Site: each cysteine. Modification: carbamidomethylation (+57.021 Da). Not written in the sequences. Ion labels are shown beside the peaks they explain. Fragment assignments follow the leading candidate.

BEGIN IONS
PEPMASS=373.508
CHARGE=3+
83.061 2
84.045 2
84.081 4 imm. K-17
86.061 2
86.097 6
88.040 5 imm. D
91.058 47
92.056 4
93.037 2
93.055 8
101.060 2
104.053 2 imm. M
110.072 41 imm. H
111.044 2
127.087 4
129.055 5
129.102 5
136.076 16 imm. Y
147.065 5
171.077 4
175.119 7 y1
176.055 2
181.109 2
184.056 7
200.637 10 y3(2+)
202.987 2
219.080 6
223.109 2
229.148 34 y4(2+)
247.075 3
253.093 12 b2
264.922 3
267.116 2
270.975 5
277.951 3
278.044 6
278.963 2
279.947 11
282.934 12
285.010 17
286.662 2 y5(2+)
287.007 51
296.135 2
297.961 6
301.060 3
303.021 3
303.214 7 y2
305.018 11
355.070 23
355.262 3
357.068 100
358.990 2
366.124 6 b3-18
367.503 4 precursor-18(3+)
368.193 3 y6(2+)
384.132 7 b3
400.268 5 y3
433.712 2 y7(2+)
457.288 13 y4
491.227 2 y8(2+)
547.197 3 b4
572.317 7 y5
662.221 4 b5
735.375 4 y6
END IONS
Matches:
  HDMYDGPKR, secure, 99%
Modifications: none | Chemical formula: C47H71N15O15S | Calculated mass: 1117.4975 Da | Matched intensity: 34% | Backbone bonds with an ion: 8 of 8 | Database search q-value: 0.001 | From protein: LD24793p (Ref1, Q9V3E7) | Protein positions: 91-99 | Protein's organism: Drosophila melanogaster | Measured neutral mass: 1117.502 Da | Order not shown by the fragments: none

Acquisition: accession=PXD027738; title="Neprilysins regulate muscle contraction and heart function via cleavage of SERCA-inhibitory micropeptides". Sample organism: Drosophila melanogaster. Sample conditions: material: third instar larvae; genotype: mef2-Gal4 > UAS-Nep4A::roGFP (muscle overexpression of GFP-tagged Nep4); treatment: bait: Nep4A::roGFP; extract: anti-GFP pull-down, on-bead tryptic digest. The protease here was trypsin. MS/MS acquired on Q Exactive.